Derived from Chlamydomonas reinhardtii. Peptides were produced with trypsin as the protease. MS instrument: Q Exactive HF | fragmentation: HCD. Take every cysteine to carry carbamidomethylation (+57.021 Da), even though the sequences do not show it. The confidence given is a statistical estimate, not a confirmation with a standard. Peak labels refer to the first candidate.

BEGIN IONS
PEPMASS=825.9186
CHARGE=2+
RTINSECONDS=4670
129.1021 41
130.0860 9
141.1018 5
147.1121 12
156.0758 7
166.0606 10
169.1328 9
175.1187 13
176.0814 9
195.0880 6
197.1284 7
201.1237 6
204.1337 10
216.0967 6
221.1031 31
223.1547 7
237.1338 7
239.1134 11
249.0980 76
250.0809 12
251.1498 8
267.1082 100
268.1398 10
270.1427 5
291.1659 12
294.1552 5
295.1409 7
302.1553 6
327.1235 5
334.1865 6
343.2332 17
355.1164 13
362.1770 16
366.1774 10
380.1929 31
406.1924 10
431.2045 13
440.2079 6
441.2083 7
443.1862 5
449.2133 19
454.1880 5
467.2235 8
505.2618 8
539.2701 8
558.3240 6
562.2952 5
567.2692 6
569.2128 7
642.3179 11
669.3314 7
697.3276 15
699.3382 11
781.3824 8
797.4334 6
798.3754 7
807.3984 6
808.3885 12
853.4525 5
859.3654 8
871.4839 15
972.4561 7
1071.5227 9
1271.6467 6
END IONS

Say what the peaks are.
129.1021: y(1)-H2O | 130.0860: y(1)-NH3 | 147.1121: y(1) | 195.0880: internal GH | 201.1237: internal LS | 204.1337: y(2) | 223.1547: internal HL-CO | 237.1338: internal HV | 239.1134: a(2) | 249.0980: b(2)-H2O | 251.1498: internal HL | 267.1082: b(2) | 291.1659: y(3) | 294.1552: internal GHV | 355.1164: internal CGH | 362.1770: b(3)-H2O | 380.1929: b(3) | 406.1924: y(4) | 449.2133: b(4)-H2O | 454.1880: internal CGHV | 467.2235: b(4) | 505.2618: y(5) | 562.2952: b(5)-H2O | 642.3179: y(6) | 699.3382: y(7) | 859.3654: y(8) | 972.4561: y(9) | 1071.5227: y(10) | 1271.6467: y(12)

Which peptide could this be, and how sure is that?
#1 EHLSIVICGHVDSGK - 0.99